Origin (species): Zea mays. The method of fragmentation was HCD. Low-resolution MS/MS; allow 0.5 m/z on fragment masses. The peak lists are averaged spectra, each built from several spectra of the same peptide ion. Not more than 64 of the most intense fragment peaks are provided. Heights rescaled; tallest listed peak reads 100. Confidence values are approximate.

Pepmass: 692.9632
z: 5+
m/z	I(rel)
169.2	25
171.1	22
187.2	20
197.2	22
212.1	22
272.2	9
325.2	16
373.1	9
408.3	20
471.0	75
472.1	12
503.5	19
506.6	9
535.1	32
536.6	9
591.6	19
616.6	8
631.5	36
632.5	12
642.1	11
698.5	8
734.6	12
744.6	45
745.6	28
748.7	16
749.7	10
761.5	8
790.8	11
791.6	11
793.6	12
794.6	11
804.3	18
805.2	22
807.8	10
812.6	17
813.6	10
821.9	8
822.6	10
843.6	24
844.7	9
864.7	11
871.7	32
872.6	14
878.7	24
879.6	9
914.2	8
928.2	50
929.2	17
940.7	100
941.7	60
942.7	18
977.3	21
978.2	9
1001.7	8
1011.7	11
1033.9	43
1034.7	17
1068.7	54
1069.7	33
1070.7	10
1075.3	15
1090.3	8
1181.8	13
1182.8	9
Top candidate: LGADWLHM[Oxidation]DIMDGHFVPNLTIGAPVIQSLRK (0.50); or LGADWLHMDIM[Oxidation]DGHFVPNLTIGAPVIQSLRK (0.45)
Peak assignments, assuming the first:
171.1 → b2
373.1 → y6(2+)
471.0 → b8(2+) or y8(2+)
503.5 → y4
506.6 → y9(2+)
535.1 → y10(2+)
591.6 → y11(2+)
631.5 → y5
632.5 → y5 13C
642.1 → y12(2+)
698.5 → y13(2+)
744.6 → y6
745.6 → y6 13C
793.6 → b7
804.3 → y15(2+)
805.2 → b14(2+)
843.6 → y7
844.7 → y7 13C
878.7 → b15(2+)
928.2 → b16(2+)
940.7 → y8
941.7 → y8 13C
1011.7 → y9
1033.9 → b18(2+)
1068.7 → y10
1069.7 → y10 13C
1090.3 → b19(2+)
1181.8 → y11
1182.8 → y11 13C